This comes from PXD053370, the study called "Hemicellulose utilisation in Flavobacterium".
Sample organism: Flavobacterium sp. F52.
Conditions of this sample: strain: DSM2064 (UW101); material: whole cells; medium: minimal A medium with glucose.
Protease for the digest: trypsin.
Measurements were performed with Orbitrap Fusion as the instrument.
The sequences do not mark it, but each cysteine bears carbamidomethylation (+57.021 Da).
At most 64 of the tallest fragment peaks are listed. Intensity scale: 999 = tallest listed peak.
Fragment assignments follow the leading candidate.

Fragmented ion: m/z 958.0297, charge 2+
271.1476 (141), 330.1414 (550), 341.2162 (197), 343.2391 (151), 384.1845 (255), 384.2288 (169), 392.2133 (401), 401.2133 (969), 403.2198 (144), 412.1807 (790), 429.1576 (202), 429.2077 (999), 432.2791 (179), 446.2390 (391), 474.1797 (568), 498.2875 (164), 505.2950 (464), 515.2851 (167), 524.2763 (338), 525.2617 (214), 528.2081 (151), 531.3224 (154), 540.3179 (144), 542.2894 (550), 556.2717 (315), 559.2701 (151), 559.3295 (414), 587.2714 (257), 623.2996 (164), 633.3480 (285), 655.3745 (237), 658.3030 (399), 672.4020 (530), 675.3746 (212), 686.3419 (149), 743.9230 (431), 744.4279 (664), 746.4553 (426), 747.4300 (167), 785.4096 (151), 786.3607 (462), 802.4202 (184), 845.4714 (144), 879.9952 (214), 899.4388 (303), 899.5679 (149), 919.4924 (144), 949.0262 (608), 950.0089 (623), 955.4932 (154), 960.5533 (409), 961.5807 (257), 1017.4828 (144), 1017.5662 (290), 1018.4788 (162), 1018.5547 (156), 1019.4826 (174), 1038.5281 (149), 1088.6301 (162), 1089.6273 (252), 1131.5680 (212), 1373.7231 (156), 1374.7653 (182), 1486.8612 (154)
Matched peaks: 343.2391 = y3, 1017.4828 = y9, 341.2162 = b3, 559.3295 = b5, 672.4020 = b6, 540.3179 = y5-H2O, 542.2894 = b5-NH3, 655.3745 = b6-NH3, 949.0262 = parent-H2O++, 1018.4788 = y9 13C, 1019.4826 = y9 13C2
Putative peptide: ILNFAIILSEENTNPVK
Probability: 70%
Other possibilities: SANGVLNGLQTLLQISSAK as its M+1 isotope (10%)
Probable co-eluting peptide: TDEQLAQITAAVNELTAK/2 at m/z 958.50, with 432.2791 = y4, 474.1797 = b4, 658.3030 = b6, 786.3607 = b7, 845.4714 = y8, 899.4388 = b8